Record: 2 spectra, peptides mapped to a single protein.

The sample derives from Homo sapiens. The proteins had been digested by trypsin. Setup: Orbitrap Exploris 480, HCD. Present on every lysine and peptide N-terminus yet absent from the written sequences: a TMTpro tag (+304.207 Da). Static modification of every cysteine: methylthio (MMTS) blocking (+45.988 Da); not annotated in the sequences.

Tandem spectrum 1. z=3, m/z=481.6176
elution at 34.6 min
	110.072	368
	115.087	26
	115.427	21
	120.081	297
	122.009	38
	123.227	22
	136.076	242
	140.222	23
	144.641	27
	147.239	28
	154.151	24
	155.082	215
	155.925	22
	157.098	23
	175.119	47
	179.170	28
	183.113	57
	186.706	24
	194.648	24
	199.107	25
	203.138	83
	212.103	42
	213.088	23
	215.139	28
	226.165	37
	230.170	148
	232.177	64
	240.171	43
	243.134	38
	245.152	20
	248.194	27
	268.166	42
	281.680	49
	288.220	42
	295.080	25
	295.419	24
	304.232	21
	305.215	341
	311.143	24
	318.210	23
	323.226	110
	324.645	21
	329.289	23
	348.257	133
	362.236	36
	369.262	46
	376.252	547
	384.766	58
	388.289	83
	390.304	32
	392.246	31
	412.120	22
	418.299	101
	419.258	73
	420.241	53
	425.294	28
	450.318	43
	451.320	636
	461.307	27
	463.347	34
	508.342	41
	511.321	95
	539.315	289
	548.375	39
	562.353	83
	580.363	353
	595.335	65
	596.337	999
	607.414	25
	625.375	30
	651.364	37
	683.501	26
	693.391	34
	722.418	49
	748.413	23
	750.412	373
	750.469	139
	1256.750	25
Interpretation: AYGPGLEK
Confidence: confident
Fragment annotation: 136.076 Imm-Y; 155.082 int GP; 212.103 int GPG; 215.139 int LE-CO; 226.165 y1²⁺; 243.134 int LE; 268.166 int PGL; 281.680 y2-H2O²⁺; 305.215 cleaved tag; 348.257 a1; 376.252 b1; 451.320 y1; 511.321 a2; 539.315 b2; 562.353 y2-H2O; 580.363 y2; 596.337 b3; 693.391 b4; 722.418 a5; 750.412 b5; 750.469 y4

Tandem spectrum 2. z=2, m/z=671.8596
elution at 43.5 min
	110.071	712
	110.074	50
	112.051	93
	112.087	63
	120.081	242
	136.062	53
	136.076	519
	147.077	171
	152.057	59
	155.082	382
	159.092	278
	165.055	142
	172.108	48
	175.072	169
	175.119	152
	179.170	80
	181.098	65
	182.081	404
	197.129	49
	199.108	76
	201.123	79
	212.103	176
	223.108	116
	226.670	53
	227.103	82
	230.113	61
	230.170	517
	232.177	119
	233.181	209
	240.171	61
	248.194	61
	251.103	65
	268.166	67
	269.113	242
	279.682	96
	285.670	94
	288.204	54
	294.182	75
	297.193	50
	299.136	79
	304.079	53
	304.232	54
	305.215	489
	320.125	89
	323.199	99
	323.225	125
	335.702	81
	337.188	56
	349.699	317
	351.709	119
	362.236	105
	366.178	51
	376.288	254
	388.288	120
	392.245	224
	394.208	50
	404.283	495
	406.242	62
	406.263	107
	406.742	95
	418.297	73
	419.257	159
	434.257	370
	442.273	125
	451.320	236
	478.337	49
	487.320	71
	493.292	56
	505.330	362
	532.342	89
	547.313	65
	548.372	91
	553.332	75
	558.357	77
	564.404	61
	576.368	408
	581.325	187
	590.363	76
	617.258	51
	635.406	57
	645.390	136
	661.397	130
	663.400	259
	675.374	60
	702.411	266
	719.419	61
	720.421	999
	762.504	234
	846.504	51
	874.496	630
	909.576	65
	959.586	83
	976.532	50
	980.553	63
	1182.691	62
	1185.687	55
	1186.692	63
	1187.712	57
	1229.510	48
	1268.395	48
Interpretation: VTASGPGLSSY
Confidence: confident
Fragment annotation: 136.076 Imm-Y; 182.081 y1; 212.103 int GPG; 251.103 y2-H2O; 268.166 int PGL; 269.113 y2; 299.136 int SGPG; 305.215 cleaved tag; 376.288 a1; 404.283 b1; 487.320 b2-H2O; 505.330 b2; 548.372 a3; 558.357 b3-H2O; 576.368 b3; 635.406 a4; 645.390 b4-H2O; 663.400 b4; 702.411 b5-H2O; 720.421 b5; 846.504 a7; 874.496 b7

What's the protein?
Filamin-B (FLNB, O75369).